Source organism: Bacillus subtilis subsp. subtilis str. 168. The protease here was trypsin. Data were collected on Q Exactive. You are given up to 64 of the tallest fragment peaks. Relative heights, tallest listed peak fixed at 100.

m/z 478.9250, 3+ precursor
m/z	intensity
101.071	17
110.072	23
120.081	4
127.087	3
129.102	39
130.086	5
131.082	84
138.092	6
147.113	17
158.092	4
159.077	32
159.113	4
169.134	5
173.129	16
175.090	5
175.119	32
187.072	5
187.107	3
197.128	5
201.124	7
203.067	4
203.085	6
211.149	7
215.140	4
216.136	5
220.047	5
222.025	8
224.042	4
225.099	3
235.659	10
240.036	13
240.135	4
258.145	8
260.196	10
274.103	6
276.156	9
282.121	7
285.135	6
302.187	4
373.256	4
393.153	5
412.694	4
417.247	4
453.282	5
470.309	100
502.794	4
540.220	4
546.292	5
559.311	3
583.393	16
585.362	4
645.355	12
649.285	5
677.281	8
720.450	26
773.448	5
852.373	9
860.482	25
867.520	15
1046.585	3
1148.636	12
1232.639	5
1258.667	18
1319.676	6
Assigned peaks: y1+ 175.119 | y3+ 373.256 | y4+ 470.309 | y4++ 235.659 | y5+ 583.393 | y6+ 720.450 | y7+ 867.520 | y8++ 502.794 | y10+ 1148.636 | b2+ 159.077 | b8+ 852.373 | y1-NH3+ 158.092 | y4-NH3+ 453.282 | a2+ 131.082 | internal PV-CO 169.134 | internal PV 197.128 | internal SH 225.099 | internal GSH 282.121 | internal HF 285.135 | Imm-Q 101.071 | Imm-H 110.072 | Imm-F 120.081
Potential peptides:
  SAQGSHFHIPVVR (0.99)
PTMs: none
Error: +0.3 ppm
Intensity explained: 56%
Bonds covered: 9 of 12
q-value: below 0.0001
Protein: 23S rRNA (guanosine(2553)-2'-O)-methyltransferase RlmP (rlmP, P94538)
Position in protein: 150-162
Neutral mass: 1433.753 Da